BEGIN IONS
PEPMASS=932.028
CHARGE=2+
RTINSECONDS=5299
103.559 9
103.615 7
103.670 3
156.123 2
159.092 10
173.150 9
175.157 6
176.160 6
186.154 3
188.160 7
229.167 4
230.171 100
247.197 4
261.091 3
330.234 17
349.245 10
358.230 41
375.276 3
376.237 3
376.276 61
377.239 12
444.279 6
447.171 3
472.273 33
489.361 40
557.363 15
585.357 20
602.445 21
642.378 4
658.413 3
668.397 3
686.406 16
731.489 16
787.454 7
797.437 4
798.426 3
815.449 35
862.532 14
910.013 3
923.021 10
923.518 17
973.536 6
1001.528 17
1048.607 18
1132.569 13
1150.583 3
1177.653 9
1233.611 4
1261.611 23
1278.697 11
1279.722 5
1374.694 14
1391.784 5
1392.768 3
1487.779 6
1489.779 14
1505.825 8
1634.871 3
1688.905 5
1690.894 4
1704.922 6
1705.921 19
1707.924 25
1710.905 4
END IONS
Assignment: [TMT6plex]-QNLTEWMEILK[TMT6plex]
Est. probability: 99%
Could also be: none
Theoretical neutral mass: 1862.0378 Da
Backbone bonds with an ion: 10 of 10
Protein: Importin 7 (IPO7, A0A669DMS1)
Order not shown by the fragments: none
Assignments: [(376.276, "y1"), (489.361, "y2"), (602.445, "y3"), (731.489, "y4"), (862.532, "y5"), (1048.607, "y6"), (1177.653, "y7"), (1278.697, "y8"), (1391.784, "y9"), (1505.825, "y10"), (358.230, "b1"), (472.273, "b2"), (585.357, "b3"), (686.406, "b4"), (815.449, "b5"), (1001.528, "b6"), (1132.569, "b7"), (1261.611, "b8"), (1374.694, "b9"), (1487.779, "b10"), (668.397, "b4-H2O"), (797.437, "b5-H2O"), (798.426, "b5-NH3"), (330.234, "a1"), (444.279, "a2"), (557.363, "a3"), (658.413, "a4"), (787.454, "a5"), (973.536, "a6"), (1233.611, "a8"), (923.021, "precursor-H2O^2"), (923.518, "precursor-NH3^2"), (261.091, "internal ME"), (447.171, "internal EWM"), (159.092, "imm W"), (230.171, "tag ion")]

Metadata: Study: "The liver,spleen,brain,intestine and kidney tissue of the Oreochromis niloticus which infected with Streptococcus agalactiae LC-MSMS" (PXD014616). The sample material stems from Oreochromis niloticus niloticus. Sample details: fraction: 5. Enzymatic digestion was performed using trypsin. Setup: Q Exactive, HCD.